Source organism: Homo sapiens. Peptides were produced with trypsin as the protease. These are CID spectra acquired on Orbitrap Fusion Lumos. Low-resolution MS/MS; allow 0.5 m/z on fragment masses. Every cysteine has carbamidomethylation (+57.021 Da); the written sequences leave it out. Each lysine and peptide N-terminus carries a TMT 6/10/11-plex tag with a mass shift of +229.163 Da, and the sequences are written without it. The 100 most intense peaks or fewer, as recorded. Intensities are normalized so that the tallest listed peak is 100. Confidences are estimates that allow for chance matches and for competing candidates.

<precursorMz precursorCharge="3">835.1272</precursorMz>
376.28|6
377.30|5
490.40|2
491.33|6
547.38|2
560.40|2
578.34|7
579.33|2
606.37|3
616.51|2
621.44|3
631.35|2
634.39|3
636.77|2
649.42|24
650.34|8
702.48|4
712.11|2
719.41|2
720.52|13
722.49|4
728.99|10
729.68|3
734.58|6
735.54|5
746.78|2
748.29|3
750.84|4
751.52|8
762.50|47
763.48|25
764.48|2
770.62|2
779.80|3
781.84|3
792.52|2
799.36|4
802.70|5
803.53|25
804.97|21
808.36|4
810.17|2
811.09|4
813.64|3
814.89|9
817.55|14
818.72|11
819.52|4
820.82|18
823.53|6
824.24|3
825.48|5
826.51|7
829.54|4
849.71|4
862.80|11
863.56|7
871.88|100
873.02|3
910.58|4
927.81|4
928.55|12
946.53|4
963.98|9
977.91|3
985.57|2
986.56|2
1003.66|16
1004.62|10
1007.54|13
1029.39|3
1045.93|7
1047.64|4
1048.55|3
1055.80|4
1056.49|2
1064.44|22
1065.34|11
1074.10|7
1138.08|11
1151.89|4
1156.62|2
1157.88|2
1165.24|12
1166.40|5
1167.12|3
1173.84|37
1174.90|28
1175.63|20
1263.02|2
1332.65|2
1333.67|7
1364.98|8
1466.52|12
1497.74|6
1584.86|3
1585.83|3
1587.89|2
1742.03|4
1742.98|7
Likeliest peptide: FNSAIPSTPSIRPNGTSGNK (0.99)
Calculated mass: 2502.3596 Da; Bond coverage: 12 of 19; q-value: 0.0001; Source protein: Cytoskeleton-associated protein 2-like (CKAP2L, Q8IYA6); Location: 386-405; Taxon: Homo sapiens; Precursor neutral mass: 2502.360 Da; Residues the ladder does not order: F1-N2, P6-S7, P9-R12, P13-N14, G15-T16
Ion assignments: 376.28 y1, 490.40 y2, 491.33 b2, 547.38 y3, 560.40 b3-H2O, 578.34 b3, 579.33 b3 isotope, 631.35 b4-H2O, 634.39 y4, 649.42 b4, 650.34 b4 isotope, 728.99 y12++, 762.50 b5, 763.48 b5 isotope, 792.52 y6, 862.80 y15-H2O++, 871.88 y15++, 946.53 b7, 963.98 y17++, 985.57 y8-H2O, 986.56 y8-NH3, 1003.66 y8, 1004.62 y8 isotope, 1007.54 b18++ or y18++, 1047.64 b8, 1048.55 b8 isotope, 1064.44 y19++ or b19++, 1742.03 y15